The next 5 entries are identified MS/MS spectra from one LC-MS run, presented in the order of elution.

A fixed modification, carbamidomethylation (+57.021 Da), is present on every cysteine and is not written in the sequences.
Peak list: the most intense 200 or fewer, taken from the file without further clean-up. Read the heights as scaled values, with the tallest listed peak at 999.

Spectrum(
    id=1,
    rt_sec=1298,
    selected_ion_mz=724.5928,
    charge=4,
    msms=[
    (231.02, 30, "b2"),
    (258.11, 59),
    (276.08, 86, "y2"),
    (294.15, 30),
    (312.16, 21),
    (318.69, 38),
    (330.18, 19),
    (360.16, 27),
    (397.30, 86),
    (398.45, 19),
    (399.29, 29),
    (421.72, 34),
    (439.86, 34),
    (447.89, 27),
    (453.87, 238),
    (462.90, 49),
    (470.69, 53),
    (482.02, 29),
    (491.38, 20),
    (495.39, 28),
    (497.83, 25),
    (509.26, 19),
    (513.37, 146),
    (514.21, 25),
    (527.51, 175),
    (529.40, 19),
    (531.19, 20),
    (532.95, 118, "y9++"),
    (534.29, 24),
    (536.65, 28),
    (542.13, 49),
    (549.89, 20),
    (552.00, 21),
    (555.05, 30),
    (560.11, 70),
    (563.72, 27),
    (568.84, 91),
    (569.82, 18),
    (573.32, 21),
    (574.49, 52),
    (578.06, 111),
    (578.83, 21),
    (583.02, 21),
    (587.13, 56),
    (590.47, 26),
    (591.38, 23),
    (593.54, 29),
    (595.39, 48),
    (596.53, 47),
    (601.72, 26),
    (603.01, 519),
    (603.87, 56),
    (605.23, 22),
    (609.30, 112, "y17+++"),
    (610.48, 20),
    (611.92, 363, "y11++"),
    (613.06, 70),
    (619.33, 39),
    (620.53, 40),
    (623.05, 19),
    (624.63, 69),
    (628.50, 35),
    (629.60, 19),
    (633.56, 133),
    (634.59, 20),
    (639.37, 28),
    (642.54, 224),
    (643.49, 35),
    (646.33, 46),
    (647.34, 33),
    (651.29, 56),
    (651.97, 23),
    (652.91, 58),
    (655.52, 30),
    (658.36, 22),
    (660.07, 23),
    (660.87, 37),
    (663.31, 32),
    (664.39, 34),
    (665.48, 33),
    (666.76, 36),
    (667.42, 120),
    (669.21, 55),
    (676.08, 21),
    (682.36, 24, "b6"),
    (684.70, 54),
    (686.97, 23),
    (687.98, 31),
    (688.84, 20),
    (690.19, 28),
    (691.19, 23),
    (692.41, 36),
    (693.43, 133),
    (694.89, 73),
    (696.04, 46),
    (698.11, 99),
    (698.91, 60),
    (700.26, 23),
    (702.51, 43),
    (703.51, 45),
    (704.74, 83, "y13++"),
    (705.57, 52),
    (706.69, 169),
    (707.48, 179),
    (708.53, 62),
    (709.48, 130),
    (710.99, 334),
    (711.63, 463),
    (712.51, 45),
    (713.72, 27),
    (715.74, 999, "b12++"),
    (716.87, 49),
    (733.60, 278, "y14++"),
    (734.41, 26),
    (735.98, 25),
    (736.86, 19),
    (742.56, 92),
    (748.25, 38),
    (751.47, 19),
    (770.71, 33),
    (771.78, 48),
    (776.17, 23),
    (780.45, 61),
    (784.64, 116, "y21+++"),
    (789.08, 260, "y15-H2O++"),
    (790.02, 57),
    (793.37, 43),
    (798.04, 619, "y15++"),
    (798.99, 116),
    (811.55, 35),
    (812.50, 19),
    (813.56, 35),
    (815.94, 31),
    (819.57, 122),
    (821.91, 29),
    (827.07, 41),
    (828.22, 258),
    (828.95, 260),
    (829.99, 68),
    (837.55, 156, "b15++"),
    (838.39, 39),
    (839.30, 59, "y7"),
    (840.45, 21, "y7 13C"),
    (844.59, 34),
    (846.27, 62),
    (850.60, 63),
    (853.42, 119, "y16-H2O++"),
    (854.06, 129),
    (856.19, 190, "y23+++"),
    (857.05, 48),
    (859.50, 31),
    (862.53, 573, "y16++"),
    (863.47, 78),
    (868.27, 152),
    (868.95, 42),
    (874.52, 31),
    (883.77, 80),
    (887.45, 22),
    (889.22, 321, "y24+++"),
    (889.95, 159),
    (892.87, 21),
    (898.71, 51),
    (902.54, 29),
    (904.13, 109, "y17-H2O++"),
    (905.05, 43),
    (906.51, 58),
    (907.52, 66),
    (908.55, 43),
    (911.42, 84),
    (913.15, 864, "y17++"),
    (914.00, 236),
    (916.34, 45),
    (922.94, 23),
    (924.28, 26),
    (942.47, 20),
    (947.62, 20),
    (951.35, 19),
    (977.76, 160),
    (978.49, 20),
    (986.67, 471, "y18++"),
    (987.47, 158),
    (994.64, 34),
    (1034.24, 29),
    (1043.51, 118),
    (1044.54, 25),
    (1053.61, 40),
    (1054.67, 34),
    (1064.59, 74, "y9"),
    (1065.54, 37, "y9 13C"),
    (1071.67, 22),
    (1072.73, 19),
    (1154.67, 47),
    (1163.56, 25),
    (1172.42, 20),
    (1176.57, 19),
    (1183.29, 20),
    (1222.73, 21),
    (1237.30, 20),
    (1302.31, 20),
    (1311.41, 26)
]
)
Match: ETVSKHELFTEEGADGTPKGETFEEK [0.99]
PTMs: none
Stretches of unproven order: E1-T2, S4-K5, E7-L8, A14-D15, G16-T17, P18-K19, G20-E24, E25-K26

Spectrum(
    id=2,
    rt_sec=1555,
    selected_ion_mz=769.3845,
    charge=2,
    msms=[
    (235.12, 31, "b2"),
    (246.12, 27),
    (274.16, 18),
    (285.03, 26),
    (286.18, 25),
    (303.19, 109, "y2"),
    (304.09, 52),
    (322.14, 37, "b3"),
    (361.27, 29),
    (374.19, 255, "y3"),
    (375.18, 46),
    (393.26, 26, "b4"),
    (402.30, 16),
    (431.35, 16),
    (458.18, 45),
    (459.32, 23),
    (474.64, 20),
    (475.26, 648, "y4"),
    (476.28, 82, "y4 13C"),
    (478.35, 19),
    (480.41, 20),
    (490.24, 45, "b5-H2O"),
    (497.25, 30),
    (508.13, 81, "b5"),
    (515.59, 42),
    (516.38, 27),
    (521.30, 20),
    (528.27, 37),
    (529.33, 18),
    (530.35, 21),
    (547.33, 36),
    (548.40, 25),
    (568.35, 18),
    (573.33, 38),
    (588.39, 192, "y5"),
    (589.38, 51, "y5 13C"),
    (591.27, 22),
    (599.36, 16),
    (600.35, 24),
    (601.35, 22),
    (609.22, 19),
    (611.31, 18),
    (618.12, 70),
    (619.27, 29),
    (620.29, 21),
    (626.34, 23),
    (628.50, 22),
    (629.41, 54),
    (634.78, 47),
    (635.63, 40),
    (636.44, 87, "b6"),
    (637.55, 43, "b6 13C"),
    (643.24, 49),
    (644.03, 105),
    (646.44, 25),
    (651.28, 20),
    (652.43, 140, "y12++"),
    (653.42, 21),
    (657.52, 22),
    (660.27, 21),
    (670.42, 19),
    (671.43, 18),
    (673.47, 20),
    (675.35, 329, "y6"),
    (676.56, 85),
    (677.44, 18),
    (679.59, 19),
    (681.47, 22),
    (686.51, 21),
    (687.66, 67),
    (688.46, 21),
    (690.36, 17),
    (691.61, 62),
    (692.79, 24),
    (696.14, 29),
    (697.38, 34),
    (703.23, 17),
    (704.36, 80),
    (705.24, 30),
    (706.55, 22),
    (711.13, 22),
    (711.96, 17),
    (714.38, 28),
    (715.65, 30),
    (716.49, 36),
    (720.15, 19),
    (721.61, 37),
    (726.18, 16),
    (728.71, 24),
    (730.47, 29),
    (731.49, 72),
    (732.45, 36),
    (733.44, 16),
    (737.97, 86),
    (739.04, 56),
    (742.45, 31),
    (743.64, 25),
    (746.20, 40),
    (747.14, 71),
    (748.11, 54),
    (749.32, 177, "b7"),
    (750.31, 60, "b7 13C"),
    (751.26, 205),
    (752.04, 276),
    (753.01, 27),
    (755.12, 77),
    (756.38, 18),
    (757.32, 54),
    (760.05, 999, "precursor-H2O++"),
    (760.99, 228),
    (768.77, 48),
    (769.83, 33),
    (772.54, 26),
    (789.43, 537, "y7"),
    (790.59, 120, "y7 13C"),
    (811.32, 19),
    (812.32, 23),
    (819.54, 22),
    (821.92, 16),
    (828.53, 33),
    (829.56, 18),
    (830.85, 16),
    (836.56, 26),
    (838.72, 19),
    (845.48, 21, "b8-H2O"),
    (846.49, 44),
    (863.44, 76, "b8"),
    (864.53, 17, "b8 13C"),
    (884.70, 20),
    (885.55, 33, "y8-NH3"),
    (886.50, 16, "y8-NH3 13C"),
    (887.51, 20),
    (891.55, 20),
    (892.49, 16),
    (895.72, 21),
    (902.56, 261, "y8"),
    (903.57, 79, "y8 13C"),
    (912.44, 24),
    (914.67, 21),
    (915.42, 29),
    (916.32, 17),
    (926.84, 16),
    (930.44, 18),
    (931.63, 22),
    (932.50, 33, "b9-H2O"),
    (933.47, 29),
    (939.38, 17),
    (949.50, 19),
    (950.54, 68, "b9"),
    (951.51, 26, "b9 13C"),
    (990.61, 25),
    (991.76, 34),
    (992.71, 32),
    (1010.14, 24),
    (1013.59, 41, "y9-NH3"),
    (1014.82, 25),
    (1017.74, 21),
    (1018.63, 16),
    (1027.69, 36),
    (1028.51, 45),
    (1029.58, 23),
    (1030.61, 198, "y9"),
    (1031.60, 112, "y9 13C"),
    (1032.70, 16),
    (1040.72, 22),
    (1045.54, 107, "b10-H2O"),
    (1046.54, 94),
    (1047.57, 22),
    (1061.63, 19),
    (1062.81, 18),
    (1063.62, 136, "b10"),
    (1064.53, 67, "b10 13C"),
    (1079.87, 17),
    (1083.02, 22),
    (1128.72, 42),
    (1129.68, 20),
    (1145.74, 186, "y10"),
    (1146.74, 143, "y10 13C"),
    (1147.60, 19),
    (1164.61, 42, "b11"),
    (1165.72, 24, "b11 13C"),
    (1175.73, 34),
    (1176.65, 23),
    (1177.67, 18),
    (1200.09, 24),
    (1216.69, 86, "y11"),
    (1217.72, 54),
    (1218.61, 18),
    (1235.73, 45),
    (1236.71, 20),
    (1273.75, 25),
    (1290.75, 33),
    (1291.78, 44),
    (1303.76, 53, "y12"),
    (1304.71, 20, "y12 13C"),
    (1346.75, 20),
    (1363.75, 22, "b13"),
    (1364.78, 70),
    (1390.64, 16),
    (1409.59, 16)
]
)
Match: YASADQLNSITAQR [0.99]
PTMs: none
Stretches of unproven order: Y1-A2

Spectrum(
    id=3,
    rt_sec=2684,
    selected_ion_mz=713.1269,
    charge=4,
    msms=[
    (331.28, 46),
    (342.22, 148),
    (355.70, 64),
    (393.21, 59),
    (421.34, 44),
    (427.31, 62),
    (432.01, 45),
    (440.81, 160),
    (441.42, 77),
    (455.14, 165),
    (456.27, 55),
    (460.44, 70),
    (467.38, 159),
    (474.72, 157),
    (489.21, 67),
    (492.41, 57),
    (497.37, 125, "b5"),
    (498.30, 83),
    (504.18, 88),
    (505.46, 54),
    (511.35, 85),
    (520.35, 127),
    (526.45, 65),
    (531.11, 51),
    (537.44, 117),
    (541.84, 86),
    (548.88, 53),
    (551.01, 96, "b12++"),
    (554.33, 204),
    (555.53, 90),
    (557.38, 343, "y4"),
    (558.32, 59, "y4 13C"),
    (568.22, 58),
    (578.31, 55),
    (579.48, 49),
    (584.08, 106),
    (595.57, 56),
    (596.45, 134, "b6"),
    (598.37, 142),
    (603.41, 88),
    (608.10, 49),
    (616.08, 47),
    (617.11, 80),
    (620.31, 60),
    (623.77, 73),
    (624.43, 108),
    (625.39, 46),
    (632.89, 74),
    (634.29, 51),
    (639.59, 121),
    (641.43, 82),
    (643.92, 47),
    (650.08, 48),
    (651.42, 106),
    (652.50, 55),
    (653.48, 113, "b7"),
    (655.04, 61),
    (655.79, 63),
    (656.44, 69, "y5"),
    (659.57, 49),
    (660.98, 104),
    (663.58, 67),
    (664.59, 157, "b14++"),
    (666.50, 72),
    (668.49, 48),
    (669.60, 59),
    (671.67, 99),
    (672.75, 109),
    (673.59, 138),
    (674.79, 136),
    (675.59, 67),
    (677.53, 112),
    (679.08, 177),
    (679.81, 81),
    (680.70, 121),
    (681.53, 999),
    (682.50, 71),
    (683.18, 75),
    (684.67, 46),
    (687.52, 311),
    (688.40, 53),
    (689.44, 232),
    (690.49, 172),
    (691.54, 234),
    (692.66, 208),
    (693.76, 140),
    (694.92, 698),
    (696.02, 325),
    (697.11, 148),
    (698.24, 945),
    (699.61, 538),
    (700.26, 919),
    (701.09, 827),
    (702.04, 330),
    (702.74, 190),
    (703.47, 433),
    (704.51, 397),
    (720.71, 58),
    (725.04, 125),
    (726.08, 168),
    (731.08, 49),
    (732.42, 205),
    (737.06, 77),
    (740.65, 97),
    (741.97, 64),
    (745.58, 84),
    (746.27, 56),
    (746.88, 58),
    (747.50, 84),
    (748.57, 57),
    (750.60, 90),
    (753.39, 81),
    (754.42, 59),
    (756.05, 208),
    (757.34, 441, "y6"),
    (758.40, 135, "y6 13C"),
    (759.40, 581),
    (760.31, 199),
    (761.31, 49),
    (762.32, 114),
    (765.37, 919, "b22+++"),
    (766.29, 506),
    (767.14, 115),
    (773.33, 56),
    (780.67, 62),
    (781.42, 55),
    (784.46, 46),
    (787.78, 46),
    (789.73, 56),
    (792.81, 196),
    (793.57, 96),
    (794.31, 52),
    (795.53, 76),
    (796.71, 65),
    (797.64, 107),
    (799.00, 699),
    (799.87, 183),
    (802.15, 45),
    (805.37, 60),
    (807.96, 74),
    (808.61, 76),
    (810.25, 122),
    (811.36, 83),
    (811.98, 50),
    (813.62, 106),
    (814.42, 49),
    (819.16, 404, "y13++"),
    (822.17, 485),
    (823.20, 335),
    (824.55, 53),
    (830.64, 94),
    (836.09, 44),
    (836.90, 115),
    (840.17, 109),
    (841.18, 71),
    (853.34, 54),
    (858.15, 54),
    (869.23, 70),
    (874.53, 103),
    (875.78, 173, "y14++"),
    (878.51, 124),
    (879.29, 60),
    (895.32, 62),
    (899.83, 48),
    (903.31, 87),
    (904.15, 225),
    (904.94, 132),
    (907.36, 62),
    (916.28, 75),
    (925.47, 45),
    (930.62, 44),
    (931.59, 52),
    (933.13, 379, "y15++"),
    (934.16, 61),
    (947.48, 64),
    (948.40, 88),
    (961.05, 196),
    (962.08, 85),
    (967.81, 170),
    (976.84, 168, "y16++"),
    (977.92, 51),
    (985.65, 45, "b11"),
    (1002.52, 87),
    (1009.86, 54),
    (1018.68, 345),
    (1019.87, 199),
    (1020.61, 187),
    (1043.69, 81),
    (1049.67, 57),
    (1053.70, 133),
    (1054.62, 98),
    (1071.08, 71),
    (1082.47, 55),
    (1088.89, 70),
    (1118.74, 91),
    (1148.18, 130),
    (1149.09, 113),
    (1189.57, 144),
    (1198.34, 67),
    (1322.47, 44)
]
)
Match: RLVAGVGGTSSDINMQQHQLTVPWVR [0.99]
PTMs: none
Stretches of unproven order: R1-G5, G8-S10, M15-L20, P23-R26

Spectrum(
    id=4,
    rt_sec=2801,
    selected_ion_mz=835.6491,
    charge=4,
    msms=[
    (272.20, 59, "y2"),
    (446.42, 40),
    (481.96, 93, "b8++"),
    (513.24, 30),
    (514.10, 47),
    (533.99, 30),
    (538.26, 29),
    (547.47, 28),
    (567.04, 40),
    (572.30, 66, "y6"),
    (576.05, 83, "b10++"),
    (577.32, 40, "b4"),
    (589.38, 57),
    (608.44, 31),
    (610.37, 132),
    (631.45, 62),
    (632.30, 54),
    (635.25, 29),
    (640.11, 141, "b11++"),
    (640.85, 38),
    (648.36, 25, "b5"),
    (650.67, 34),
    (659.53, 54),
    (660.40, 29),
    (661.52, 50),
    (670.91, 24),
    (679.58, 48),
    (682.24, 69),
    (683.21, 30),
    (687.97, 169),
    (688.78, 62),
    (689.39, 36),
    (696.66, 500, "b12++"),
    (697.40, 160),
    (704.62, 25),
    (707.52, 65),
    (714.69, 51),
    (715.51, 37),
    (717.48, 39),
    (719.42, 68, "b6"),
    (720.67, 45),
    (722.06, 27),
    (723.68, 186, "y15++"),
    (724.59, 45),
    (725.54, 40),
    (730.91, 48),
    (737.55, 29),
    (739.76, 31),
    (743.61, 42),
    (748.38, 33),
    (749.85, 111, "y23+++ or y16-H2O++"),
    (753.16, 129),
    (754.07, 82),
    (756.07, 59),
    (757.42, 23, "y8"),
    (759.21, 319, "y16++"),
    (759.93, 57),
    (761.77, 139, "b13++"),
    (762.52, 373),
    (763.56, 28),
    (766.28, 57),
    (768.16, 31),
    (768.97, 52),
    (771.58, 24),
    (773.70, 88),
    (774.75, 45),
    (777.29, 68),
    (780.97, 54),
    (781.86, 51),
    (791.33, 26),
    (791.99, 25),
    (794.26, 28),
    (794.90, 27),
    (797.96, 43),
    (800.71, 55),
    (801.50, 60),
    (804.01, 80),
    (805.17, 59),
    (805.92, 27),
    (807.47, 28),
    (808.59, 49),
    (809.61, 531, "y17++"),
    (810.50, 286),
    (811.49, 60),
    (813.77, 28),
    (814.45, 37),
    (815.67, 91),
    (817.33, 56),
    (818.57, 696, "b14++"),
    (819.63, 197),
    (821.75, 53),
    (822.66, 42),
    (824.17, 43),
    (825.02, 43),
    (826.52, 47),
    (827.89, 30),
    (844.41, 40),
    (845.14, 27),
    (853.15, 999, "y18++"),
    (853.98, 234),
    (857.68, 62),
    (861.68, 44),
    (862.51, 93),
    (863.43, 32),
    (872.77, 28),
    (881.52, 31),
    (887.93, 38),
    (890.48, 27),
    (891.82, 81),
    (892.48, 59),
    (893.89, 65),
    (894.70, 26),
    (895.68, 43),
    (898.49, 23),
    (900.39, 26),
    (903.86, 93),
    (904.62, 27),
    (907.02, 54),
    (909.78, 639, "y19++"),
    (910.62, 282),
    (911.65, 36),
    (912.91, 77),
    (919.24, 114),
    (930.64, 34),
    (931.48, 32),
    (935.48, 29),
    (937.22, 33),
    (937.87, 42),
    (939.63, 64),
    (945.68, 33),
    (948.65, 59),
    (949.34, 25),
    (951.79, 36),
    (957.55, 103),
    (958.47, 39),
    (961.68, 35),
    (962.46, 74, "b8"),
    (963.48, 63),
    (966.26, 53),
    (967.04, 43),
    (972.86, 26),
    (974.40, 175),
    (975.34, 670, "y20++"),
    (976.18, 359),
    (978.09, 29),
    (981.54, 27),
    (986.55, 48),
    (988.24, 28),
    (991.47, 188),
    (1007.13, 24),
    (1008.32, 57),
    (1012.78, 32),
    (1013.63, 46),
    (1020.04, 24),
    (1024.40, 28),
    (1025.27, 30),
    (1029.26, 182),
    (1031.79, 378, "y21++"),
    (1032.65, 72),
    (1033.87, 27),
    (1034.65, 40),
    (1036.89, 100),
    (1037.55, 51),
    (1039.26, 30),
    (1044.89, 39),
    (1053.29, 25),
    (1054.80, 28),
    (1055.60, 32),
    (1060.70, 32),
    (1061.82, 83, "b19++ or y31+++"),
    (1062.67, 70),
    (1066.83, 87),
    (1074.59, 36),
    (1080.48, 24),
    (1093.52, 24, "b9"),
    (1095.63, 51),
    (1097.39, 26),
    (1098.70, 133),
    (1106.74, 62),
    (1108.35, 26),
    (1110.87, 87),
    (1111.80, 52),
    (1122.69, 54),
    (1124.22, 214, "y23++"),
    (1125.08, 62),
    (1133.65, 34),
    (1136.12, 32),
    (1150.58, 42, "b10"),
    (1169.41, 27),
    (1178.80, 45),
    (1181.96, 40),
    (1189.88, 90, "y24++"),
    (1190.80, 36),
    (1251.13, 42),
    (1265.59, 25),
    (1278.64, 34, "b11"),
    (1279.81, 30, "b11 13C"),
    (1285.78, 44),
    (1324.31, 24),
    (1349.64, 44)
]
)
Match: RYEQAANEMGQLMLSTAQVSSESAGKGGGEPR [0.90]
PTMs: none
Stretches of unproven order: R1-Q4, N7-E8, Q18-A24, G25-K26, G27-E30, P31-R32

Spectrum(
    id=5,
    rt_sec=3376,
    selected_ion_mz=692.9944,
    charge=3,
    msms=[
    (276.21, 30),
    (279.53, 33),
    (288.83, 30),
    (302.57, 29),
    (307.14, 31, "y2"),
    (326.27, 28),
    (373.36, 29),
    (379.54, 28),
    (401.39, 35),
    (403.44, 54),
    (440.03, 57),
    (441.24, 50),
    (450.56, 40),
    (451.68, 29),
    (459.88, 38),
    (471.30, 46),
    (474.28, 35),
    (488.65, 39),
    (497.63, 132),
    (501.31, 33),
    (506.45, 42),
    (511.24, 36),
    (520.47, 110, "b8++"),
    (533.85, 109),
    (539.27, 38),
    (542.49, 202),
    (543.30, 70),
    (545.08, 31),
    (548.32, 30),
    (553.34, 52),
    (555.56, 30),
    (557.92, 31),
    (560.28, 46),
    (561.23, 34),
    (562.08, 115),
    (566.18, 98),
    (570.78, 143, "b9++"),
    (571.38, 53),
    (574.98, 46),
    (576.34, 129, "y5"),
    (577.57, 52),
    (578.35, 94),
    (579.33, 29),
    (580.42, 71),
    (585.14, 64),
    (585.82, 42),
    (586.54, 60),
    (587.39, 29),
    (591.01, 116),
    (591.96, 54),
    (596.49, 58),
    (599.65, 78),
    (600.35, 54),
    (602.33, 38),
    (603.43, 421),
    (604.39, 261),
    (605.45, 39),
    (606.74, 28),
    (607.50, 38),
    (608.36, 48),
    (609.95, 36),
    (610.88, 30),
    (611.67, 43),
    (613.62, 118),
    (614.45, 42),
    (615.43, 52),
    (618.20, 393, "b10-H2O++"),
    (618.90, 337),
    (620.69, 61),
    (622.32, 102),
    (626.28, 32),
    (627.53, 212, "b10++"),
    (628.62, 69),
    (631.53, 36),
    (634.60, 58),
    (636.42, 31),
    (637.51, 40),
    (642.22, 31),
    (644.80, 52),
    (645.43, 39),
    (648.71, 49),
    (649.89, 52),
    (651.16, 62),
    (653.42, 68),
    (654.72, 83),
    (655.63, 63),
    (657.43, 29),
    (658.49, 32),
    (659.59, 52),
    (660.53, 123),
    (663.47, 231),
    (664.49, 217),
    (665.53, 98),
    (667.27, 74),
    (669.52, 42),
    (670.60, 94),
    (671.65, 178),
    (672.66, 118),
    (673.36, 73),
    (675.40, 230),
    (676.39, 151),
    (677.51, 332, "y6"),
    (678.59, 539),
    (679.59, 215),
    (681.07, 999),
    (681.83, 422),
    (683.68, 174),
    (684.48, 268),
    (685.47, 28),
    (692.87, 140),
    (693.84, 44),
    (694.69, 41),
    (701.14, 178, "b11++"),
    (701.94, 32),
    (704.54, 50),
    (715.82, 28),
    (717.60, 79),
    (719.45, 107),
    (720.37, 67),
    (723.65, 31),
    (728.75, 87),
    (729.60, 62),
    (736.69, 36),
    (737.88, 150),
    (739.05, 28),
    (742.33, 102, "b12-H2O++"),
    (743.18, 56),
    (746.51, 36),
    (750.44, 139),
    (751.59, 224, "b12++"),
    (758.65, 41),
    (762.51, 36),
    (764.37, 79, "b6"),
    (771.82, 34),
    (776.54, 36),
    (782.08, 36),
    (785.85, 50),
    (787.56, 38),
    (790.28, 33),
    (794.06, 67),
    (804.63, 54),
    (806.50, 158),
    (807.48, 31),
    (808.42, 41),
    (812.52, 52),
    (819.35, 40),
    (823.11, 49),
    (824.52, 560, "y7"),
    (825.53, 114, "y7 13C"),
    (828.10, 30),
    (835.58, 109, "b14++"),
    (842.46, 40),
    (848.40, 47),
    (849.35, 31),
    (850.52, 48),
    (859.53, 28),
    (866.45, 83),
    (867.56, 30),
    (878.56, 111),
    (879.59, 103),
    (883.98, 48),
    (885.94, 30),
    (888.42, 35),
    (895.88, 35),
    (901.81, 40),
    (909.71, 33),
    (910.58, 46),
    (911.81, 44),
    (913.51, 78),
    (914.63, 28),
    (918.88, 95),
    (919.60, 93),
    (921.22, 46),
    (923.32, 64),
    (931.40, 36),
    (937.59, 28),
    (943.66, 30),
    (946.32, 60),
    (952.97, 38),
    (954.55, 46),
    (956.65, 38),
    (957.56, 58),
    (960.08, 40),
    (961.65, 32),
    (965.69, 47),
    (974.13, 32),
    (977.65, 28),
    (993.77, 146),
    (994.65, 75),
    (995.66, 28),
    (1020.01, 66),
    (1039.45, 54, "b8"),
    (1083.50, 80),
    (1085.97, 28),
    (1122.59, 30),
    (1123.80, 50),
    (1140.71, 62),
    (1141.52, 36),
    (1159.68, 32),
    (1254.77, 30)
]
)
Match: RDEDTFFQTIFTPATCK [0.90]
PTMs: only the fixed ones
Stretches of unproven order: R1-F6, F7-Q8, P13-A14, C16-K17

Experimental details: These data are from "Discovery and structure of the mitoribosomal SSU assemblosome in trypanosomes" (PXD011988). The sample material stems from Trypanosoma brucei brucei TREU927. Reduction (TCEP), alkylation (iodoacetamide), Lys-C and trypsin digestion, Sep-Pak tC18 cleanup; LC-MS/MS on LTQ Orbitrap Elite, 120,000 resolution MS1, ion trap fragmentation. Conditions of this sample: strain: TREU927; material: affinity-purified mitoribosomal small subunit assembly intermediate. Protease for the digest: trypsin. Analysis was carried out on LTQ Orbitrap Elite. Fragment tolerance: 0.5 m/z.